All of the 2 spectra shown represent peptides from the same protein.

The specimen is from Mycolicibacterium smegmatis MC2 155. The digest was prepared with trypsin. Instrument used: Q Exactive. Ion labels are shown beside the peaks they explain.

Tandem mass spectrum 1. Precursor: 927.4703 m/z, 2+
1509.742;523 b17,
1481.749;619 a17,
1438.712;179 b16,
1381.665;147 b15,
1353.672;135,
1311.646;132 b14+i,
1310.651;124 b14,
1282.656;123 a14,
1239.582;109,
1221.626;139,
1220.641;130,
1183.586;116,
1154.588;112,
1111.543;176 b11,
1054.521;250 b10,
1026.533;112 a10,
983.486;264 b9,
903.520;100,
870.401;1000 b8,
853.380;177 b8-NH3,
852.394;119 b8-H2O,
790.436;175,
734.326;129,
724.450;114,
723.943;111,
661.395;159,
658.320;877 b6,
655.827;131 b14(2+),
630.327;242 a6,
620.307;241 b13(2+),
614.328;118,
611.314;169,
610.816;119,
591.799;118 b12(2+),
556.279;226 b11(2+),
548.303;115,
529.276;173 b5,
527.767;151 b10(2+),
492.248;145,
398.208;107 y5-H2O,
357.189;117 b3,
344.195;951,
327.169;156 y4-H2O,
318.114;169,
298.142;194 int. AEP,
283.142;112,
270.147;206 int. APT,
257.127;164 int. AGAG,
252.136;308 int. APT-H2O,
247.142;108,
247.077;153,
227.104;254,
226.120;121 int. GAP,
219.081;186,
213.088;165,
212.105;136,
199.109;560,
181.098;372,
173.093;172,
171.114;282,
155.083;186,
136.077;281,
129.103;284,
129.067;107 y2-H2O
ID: RAETAEPDLAGAGAAGAPTAG (90%)

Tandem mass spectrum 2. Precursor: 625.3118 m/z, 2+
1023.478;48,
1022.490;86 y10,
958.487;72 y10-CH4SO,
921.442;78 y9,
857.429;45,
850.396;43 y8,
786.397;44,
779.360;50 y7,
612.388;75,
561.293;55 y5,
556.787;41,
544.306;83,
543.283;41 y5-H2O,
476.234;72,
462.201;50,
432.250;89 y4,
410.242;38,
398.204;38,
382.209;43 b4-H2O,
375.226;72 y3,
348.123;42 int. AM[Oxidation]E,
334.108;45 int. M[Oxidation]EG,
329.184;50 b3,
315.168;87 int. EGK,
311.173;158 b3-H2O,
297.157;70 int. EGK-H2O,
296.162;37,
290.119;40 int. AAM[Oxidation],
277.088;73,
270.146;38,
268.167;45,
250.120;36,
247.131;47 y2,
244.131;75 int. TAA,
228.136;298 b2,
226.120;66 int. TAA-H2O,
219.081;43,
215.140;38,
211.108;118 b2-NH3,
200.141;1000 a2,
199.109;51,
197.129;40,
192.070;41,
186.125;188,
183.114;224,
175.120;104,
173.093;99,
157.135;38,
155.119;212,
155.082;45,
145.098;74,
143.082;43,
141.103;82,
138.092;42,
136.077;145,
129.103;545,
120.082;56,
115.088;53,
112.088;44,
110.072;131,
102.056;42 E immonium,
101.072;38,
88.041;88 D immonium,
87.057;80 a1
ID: NLTAAAM[Oxidation]EGKLD (99%)

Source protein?
ATP-dependent Clp protease ATP-binding subunit ClpC1 (clpC1, A0R574).

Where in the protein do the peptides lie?
NLTAAAMEGKLD (177-188), RAETAEPDLAGAGAAGAPTAG (826-846).

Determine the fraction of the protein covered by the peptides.
A total of 33 of 848 residues (4%).